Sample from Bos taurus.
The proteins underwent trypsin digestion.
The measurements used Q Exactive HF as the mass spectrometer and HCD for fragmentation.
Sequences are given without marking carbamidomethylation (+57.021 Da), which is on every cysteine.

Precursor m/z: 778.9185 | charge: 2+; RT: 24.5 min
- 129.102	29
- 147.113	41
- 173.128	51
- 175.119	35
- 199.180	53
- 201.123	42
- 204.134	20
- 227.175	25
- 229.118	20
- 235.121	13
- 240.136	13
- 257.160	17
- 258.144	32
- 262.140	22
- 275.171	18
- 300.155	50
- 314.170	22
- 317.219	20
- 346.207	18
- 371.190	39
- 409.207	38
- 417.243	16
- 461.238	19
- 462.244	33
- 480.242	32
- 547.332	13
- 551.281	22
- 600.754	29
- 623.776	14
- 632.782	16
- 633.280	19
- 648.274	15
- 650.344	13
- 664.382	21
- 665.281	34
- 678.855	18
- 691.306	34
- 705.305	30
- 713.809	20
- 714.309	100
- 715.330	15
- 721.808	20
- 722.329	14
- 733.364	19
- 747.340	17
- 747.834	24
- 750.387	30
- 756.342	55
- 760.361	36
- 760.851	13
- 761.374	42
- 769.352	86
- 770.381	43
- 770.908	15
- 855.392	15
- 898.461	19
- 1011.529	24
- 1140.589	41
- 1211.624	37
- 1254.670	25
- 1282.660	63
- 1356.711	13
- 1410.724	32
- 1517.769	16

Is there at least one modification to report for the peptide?
Negative.

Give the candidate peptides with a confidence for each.
TVSPDRLELEAAQK (0.98)

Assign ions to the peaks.
129.10 (y1-H2O) | 147.11 (y1) | 173.13 (a2) | 201.12 (b2) | 257.16 (y2-H2O) | 258.14 (y2-NH3) | 275.17 (y2) | 314.17 (int LEA) | 346.21 (y3) | 417.24 (y4) | 678.86 (y12(2+)) | 898.46 (b8) | 1140.59 (b10) | 1211.62 (b11) | 1254.67 (a12) | 1282.66 (b12) | 1356.71 (y12) | 1410.72 (b13)

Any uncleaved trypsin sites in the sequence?
Uncut after R6; total 1.